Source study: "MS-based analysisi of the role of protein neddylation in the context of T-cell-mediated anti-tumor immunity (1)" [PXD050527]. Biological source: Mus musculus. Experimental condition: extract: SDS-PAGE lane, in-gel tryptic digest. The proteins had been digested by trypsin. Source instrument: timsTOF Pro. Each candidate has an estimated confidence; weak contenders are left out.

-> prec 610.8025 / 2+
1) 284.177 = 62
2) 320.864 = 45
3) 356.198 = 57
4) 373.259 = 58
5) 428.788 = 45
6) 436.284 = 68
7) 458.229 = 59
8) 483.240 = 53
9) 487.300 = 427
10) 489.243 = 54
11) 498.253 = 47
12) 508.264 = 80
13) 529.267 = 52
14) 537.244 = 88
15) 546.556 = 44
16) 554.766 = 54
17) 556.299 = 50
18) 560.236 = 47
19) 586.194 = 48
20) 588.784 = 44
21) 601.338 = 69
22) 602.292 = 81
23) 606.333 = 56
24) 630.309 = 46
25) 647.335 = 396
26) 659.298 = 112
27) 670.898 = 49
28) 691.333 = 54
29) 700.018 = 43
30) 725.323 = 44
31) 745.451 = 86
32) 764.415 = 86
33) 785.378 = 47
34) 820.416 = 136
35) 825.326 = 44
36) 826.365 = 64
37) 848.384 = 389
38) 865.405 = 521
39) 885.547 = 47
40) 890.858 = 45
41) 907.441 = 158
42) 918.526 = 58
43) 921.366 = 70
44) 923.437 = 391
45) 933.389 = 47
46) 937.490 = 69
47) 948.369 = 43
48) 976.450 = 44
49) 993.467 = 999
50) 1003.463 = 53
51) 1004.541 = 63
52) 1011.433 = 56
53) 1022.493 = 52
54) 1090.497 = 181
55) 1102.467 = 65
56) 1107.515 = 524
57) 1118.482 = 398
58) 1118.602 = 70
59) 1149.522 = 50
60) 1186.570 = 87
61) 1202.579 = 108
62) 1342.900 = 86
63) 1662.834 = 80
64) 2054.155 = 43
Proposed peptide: LNQW(+31.99)C(+57.02)NVVR (0.90)
Mods: dioxidation on W4 and carbamidomethylation on C5
Chemical formula: C51H81N17O16S
Theoretical neutral mass: 1219.5768 Da
From protein: Bifunctional glutamate/proline--tRNA ligase (Eprs1, Q8CGC7)
Precursor neutral mass: 1219.590 Da
Peak annotations:
y7 993.467
y8 1107.515
y6 865.405
y4 487.300
y5 647.335
y6-17 848.384
precursor-17^2 602.292
y3 373.259
b3 356.198
y5-17 630.309